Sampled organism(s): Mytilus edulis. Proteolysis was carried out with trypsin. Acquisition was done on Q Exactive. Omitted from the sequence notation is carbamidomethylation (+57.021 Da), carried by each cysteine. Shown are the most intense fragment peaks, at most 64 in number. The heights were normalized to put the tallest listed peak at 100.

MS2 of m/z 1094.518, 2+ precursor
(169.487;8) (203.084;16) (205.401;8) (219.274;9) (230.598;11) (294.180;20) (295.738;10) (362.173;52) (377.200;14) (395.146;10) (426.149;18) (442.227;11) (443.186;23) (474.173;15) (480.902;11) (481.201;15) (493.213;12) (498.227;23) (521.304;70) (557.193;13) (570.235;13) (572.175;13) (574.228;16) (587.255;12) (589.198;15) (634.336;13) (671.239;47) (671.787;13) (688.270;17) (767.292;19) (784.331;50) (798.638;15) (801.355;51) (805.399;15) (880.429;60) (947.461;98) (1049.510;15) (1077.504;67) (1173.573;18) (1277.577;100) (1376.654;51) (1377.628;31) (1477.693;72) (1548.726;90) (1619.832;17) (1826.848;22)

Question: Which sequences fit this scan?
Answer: TLM[Oxidation]MFATVSENPSEKETEK
How sure: fairly confident, 90%

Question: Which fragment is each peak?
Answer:
mz,ion
377.200,y3
634.336,y5
947.461,y8
1277.577,y11
1376.654,y12
1477.693,y13
1548.726,y14
1826.848,y16
362.173,b3
493.213,b4
426.149,int M[Oxidation]MF
442.227,int PSEK

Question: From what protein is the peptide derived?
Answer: LRP chaperone MESD,LDLR chaperone boca (MEDL_36422, A0A8S3SQF4), residues 107 to 125; it is shared, with other genes numbering 1.